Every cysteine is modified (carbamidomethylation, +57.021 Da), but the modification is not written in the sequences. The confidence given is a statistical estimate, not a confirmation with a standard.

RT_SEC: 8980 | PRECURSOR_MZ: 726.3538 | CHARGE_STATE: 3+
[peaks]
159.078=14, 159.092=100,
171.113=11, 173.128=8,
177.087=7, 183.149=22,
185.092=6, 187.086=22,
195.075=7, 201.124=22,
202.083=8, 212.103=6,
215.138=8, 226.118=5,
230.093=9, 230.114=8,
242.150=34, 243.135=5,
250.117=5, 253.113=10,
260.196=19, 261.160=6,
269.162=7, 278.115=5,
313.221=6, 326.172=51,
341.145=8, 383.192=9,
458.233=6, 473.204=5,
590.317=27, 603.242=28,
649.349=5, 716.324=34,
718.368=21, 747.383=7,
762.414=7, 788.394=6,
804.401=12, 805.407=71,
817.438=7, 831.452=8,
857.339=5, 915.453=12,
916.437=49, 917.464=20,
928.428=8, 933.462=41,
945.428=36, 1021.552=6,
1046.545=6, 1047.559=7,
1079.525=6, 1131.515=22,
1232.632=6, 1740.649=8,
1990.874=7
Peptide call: DPQDFITQWIQSQSQDLK
Probability: 99%
Lower-ranked matches: nothing close
Mods: none
Formula: C96H145N25O33
Precursor mass error: -1.9 ppm
Intensity explained: 62%
Backbone bonds with an ion: 10 of 17
Observed mass: 2176.040 Da
Annotated peaks:
- 159.092: imm(W)
- 805.407: y7+
- 916.437: y8-NH3+
- 933.462: y8+
- 945.428: b8+
- 242.150: int(IQ)
- 716.324: b6+
- 603.242: b5+
- 590.317: y5+
- 1131.515: b9+
- 718.368: y6+
- 260.196: y2+
- 915.453: y8-H2O+
- 341.145: b3+
- 230.114: int(TQ)
- 215.138: int(IT)
- 195.075: b2-H2O+
- 212.103: int(TQ-H2O)
- 458.233: y8-H2O++
- 1046.545: y9+
- 1232.632: y10+
- 185.092: a2+
- 261.160: int(FI)
- 226.118: int(PQ)

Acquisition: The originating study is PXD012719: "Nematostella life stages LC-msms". Sample from Nematostella vectensis. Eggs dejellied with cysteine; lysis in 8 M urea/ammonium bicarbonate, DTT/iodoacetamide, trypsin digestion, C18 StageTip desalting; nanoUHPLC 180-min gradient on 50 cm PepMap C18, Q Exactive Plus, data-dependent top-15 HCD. Proteins were digested with trypsin. The technique used to fragment the peptides was HCD.